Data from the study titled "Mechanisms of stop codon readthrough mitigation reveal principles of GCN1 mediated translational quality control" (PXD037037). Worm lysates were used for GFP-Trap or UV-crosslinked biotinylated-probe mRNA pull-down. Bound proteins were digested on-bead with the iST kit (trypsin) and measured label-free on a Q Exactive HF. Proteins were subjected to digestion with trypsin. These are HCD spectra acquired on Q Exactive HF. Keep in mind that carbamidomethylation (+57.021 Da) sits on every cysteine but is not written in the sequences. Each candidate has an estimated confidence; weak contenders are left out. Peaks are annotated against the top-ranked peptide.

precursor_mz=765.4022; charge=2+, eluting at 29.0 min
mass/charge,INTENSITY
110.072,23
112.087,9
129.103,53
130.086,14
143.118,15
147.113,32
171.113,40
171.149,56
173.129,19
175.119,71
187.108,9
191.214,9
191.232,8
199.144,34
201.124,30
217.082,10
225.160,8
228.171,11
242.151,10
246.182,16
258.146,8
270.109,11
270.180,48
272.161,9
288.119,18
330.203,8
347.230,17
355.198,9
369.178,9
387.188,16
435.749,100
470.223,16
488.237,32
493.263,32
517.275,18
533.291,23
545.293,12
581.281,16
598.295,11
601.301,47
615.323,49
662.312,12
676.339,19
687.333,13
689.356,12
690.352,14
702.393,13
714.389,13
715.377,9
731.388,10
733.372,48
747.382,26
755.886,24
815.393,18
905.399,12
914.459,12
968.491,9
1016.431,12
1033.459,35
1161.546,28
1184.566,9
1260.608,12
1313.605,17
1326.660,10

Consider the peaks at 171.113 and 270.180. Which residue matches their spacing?
It works out to 99.067, which fits valine (V) (residue mass 99.068).

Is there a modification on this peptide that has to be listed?
Nope.

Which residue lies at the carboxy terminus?
That is arginine (R).

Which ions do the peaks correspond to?
112.09 = immonium R-NH3, 143.12 = a2, 171.11 = b2, 175.12 = y1, 270.18 = b3, 581.28 = y10^2+, 662.31 = y6, 905.40 = y8, 1016.43 = y9-NH3, 1033.46 = y9, 1161.55 = y10, 1260.61 = y11

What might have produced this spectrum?
AVVVKQQDEGVSDR
Posterior probability: 99%
Not ruled out: none in contention

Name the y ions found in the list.
y1, y6, y8, y9, y10 and y11.

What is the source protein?
Large ribosomal subunit protein eL27 (rpl-27, P91914, Caenorhabditis elegans), residues 23 to 36.